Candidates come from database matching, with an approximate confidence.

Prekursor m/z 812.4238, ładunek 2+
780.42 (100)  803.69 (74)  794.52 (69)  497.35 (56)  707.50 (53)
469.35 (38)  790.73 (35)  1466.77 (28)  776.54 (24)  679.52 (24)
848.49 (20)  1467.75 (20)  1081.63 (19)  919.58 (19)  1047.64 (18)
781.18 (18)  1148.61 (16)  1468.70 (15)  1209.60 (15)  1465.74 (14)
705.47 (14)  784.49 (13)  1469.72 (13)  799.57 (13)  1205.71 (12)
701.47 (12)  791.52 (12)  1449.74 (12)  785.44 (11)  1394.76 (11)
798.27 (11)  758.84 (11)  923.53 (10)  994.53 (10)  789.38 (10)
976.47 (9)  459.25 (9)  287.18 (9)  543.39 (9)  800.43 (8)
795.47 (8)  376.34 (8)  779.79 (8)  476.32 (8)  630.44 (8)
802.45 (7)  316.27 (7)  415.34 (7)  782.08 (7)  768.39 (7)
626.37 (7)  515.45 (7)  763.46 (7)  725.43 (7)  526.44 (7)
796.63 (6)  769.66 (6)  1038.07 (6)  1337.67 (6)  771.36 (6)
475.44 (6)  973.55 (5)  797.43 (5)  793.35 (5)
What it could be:
#1 (+229.16)-GQQSAFAGATGPFR (99%)
Calculated mass: 1622.8368 Da; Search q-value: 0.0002; Precursor neutral mass: 1622.833 Da
Peak assignments:
y4: 476.32
y7: 705.47
y8: 776.54
y9: 923.53
y10: 994.53
y11: 1081.63
y12: 1209.60
y13: 1337.67
b1: 287.18
b2: 415.34
b3: 543.39
b5: 701.47
b6: 848.49
b7: 919.58
b9: 1047.64
b10: 1148.61
b11: 1205.71
b13: 1449.74
y4-NH3: 459.25
b3-NH3: 526.44
a3: 515.45
precursor-H2O(2+): 803.69

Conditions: Organism of origin: Homo sapiens. The sample was digested using trypsin. Precursors were fragmented using CID; instrument: Orbitrap Fusion Lumos. Fragment tolerance: 0.5 m/z.